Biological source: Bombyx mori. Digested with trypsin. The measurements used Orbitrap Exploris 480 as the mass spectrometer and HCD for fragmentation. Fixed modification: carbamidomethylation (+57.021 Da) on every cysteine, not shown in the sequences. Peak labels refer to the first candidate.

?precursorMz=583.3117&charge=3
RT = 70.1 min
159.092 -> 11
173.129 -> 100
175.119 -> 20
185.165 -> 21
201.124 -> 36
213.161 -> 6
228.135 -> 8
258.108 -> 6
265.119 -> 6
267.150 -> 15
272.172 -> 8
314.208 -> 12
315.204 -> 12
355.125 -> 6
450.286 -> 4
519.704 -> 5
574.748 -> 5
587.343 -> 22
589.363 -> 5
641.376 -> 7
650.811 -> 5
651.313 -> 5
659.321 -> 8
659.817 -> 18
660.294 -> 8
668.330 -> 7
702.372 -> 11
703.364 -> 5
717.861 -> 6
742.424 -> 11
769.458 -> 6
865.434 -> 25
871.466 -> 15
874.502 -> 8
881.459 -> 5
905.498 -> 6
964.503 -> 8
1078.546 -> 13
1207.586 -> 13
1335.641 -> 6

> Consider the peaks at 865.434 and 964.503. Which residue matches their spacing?
The interval measures 99.069 and matches valine (V), residue mass 99.068.

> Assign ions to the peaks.
173.129 [a2]; 175.119 [y1]; 185.165 [internal LV-CO]; 201.124 [b2]; 213.161 [internal LV]; 228.135 [internal VQ]; 258.108 [internal QE]; 314.208 [b3]; 450.286 [y3]; 587.343 [y4]; 659.321 [y10-H2O++]; 659.817 [y10-NH3++]; 668.330 [y10++]; 702.372 [y5]; 717.861 [y11++]; 865.434 [y6]; 964.503 [y7]; 1078.546 [y8]; 1207.586 [y9]; 1335.641 [y10]

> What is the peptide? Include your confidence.
SILVQENVYDHFKR
Est. probability: 99%